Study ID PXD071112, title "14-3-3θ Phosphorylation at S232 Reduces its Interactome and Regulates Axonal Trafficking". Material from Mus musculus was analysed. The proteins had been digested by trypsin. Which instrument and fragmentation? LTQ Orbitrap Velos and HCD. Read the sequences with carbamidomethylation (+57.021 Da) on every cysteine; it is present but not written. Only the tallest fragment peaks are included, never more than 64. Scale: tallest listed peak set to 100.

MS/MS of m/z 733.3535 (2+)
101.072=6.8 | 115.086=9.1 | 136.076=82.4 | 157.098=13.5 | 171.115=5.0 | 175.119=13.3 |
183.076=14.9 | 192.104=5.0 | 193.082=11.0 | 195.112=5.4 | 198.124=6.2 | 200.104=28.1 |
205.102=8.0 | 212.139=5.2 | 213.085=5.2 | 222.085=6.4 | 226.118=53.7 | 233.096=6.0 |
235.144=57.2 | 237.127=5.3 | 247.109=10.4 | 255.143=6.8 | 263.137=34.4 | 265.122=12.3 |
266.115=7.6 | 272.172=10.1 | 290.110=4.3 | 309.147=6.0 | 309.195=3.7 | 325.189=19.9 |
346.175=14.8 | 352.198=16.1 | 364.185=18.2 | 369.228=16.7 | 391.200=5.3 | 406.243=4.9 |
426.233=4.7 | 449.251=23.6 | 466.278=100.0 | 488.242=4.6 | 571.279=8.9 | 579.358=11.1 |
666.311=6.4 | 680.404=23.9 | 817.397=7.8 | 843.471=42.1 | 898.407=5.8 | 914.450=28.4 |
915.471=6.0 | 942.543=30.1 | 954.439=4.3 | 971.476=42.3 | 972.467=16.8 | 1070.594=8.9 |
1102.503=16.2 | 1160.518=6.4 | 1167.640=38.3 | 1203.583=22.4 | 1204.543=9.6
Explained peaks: 193.082 -> y2 +SS, 817.397 -> y7, 914.450 -> y8 +P, 971.476 -> y9 +G, 1102.503 -> y10 +M, 1203.583 -> y11 +T, 263.137 -> b2 +VY, 364.185 -> b3 +T, 1160.518 -> b10, 954.439 -> y9-17, 346.175 -> b3-18, 235.144 -> a2, 136.076 -> Y immonium
Best hit: VYTMGPPREELSS (99%)
Theoretical neutral mass: 1464.6919 Da
Precursor mass error: +0.4 ppm
Bonds covered: 7 of 12
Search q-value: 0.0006
Observed mass: 1464.692 Da